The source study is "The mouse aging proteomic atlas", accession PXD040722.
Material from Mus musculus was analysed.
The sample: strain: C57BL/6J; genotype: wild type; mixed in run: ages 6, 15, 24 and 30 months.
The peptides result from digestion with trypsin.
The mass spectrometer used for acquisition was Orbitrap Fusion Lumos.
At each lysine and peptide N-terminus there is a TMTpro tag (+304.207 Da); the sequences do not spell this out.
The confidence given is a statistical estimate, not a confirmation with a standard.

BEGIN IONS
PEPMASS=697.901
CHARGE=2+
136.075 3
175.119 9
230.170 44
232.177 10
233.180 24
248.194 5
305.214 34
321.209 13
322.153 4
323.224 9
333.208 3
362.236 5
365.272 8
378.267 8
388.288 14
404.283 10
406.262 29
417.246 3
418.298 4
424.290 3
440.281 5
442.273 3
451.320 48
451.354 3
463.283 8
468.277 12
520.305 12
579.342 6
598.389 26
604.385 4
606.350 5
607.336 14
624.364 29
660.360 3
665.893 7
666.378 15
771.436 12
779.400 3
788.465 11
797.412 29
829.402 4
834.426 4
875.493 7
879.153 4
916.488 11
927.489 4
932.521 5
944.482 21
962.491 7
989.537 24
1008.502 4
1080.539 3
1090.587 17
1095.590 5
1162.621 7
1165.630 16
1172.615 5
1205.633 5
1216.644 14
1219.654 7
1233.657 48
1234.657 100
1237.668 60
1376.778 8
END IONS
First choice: TGGSW(+3.99)FK
Chance of being right: 0.90
Mods: oxidation to kynurenine on W5
Elemental formula: C52[13C]14H101N11[15N]4O17
Monoisotopic mass: 1393.7851 Da
Bonds covered: 6 of 6
Protein match: Sodium/potassium-transporting ATPase subunit beta-1 (Atp1b1, P14094)
Location: 28-34
Organism: Mus musculus
Precursor neutral mass: 1393.787 Da
Residues the ladder does not order: none
Annotated peaks:
451.320 y1 +K
598.389 y2 +F
788.465 y3 +W(+3.99)
875.493 y4 +S
932.521 y5 +G
989.537 y6 +G
406.262 b1 +T
463.283 b2 +G
520.305 b3 +G
607.336 b4 +S
797.412 b5 +W(+3.99)
944.482 b6 +F
771.436 y3-NH3
779.400 b5-H2O
378.267 a1
579.342 a4
916.488 a6
305.214 whole tag